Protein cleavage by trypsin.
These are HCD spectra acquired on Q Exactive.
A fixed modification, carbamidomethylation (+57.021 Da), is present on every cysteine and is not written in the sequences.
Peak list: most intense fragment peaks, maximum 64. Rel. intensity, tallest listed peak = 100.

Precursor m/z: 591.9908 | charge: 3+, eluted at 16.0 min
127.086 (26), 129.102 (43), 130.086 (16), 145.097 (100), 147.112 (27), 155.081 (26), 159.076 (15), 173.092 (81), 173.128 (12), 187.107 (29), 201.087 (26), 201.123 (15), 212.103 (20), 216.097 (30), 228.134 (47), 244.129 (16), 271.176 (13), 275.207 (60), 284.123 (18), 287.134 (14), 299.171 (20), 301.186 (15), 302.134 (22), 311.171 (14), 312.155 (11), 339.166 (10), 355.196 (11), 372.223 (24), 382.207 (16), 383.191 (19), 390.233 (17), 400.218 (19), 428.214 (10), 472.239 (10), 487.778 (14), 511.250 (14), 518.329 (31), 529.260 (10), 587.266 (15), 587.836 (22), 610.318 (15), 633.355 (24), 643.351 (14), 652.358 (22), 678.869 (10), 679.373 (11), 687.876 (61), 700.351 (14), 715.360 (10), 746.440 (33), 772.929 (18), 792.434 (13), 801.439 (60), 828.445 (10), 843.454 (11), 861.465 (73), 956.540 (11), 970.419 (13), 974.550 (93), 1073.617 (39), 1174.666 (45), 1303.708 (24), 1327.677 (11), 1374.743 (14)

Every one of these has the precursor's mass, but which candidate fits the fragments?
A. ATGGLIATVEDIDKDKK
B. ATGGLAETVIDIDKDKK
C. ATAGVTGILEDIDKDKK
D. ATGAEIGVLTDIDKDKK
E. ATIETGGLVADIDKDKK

B, peptide ATGGLAETVIDIDKDKK. Matched b and y ions by option: 14 for A, 21 for B, 13 for C, 12 for D and 9 for E.

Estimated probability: 99%
Fragment annotation: 129.102 = y1-18 | 130.086 = y1-17 | 145.097 = a2 | 147.112 = y1 | 155.081 = b2-18 | 159.076 = int(TG) | 173.092 = b2 | 173.128 = int(TV-28) | 187.107 = y3-17^2 | 201.087 = int(AE) | 201.123 = int(TV) | 212.103 = b3-18 | 216.097 = int(TGG) | 228.134 = int(GGL) | 244.129 = int(DK) | 275.207 = y2 | 284.123 = int(AET-18) | 287.134 = b4 | 299.171 = int(GGLA) | 302.134 = int(AET) | 372.223 = y3-18 | 382.207 = b5-18 | 390.233 = y3 | 400.218 = b5 | 472.239 = int(DIDK) | 487.778 = y8^2 | 518.329 = y4 | 587.836 = y10^2 | 633.355 = y5 | 643.351 = y11-18^2 | 652.358 = y11^2 | 678.869 = y12-18^2 | 679.373 = y12-18^2 iso1 | 687.876 = y12^2 | 746.440 = y6 | 772.929 = y14^2 | 792.434 = y15-18^2 | 801.439 = y15^2 | 843.454 = y7-18 | 861.465 = y7 | 956.540 = y8-18 | 974.550 = y8 | 1073.617 = y9 | 1174.666 = y10 | 1303.708 = y11 | 1374.743 = y12